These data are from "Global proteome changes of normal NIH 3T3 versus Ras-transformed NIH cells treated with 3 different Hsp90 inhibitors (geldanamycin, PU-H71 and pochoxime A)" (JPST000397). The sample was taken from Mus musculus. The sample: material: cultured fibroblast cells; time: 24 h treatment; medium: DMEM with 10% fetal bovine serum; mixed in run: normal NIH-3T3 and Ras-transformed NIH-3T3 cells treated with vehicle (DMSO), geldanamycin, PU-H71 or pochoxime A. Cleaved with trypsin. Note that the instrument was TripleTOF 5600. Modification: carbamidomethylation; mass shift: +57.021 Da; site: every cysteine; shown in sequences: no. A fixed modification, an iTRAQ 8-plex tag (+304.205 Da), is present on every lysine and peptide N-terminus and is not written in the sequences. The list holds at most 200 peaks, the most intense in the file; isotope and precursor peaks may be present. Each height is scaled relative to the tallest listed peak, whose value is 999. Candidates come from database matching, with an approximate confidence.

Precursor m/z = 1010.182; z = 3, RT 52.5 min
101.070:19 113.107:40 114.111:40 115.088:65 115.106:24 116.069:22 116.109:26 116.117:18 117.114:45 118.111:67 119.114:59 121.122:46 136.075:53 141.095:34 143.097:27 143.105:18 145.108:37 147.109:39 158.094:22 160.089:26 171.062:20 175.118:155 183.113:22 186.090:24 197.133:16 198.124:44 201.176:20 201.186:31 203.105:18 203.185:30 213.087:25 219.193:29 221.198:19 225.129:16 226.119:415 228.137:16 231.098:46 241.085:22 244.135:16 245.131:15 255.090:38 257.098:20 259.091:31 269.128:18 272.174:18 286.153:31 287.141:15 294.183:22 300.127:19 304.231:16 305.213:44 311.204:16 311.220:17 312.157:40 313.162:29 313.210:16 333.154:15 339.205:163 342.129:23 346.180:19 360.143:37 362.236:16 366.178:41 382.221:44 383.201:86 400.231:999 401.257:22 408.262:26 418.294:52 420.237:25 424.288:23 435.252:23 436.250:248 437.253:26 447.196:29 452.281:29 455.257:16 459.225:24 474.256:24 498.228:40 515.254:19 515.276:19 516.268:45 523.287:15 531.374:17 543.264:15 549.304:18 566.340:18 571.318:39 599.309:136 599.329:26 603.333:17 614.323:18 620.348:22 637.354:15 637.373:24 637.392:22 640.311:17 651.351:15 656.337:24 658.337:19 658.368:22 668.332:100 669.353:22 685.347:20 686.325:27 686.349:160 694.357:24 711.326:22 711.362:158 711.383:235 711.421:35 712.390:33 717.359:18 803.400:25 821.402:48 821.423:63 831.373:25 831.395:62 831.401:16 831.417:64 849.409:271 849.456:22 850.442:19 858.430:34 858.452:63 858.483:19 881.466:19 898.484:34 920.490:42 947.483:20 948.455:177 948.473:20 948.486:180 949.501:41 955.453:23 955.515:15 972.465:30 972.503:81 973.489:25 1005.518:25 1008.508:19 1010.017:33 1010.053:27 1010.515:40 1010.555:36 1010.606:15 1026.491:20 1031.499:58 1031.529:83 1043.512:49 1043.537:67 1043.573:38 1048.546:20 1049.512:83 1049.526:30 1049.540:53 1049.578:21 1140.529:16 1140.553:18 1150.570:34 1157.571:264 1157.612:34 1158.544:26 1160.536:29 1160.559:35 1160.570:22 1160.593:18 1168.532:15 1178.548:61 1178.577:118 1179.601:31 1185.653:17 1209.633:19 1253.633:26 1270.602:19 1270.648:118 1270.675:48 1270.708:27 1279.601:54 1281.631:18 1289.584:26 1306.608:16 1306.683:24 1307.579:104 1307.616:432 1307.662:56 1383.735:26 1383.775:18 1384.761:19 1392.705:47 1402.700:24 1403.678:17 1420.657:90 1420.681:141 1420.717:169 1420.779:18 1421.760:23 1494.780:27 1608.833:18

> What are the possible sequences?
MYSYVTEELPQLINANFPVDPQR - secure

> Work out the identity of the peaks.
400.231 -> y3, 1307.616 -> b8, 226.119 -> internal-PQ, 849.409 -> b4, 1157.571 -> y10, 436.250 -> b1, 711.383 -> y6, 948.486 -> b5, 339.205 -> internal-LPQ, 686.349 -> b3, 175.118 -> y1, 1420.681 -> b9, 599.309 -> b2, 1178.577 -> b7, 1270.648 -> y11, 668.332 -> b3-H2O, 383.201 -> y3-NH3, 1031.529 -> b6-H2O, 972.503 -> y8, 1043.537 -> y9, 118.111 -> reporter ion, 858.452 -> y7, 821.423 -> a4, 831.395 -> b4-H2O, 119.114 -> reporter ion, 136.075 -> immonium Y, 1392.705 -> a9, 121.122 -> reporter ion, 231.098 -> internal-TE, 117.114 -> reporter ion, 198.124 -> internal-PQ-CO, 305.213 -> whole tag, 382.221 -> y3-H2O, 920.490 -> a5, 498.228 -> y4-NH3, 113.107 -> reporter ion, 114.111 -> reporter ion, 312.157 -> internal-PVD, 571.318 -> a2, 360.143 -> internal-TEE, 1160.559 -> b7-H2O, 1150.570 -> a7, 712.390 -> y6 M+1, 259.091 -> internal-EE, 286.153 -> y2-NH3, 1049.526 -> b6, 447.196 -> internal-NANF, 1494.780 -> y13-NH3, 116.109 -> reporter ion, 1383.735 -> y12, 408.262 -> a1, 1289.584 -> b8-H2O, 437.253 -> b1 M+1, 1253.633 -> y11-NH3, 213.087 -> internal-DP, 115.106 -> reporter ion, 459.225 -> internal-FPVD, 1402.700 -> b9-H2O, 694.357 -> y6-NH3, 955.453 -> y8-NH3, 342.129 -> internal-TEE-H2O, 158.094 -> y1-NH3, 1026.491 -> y9-NH3, 101.070 -> immonium Q, 515.254 -> y4, 1608.833 -> y14, 116.117 -> reporter ion, 614.323 -> y5, 1140.553 -> y10-NH3, 245.131 -> internal-FP, 333.154 -> internal-ANF

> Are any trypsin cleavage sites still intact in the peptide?
No missed sites.

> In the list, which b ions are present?
b1, b2, b3, b4, b5, b6, b7, b8 and b9.

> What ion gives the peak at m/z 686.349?
m/z 686.349: b3, the first 3 residues (MYS), charge 1+.